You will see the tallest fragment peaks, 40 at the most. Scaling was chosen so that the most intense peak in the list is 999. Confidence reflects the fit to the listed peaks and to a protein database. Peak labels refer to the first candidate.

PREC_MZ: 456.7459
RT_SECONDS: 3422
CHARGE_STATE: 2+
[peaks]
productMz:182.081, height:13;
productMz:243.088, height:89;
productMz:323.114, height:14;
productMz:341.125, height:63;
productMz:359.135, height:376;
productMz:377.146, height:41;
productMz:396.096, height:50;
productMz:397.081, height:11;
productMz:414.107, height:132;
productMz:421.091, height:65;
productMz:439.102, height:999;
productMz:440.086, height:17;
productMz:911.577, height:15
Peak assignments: 182.081 -> y1
Match: FKGPITSY, probability 60%
Observed mass: 911.477 Da

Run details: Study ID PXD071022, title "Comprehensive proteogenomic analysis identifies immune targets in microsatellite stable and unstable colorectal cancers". Source species: Homo sapiens. Sample details: material: primary tumor tissue (colon); clinical group: colorectal adenocarcinoma; extract: HLA class I peptides (W6/32 immunoprecipitation). The peptides went into the measurement without being digested by a protease. Mass spectrometer used: Orbitrap Ascend.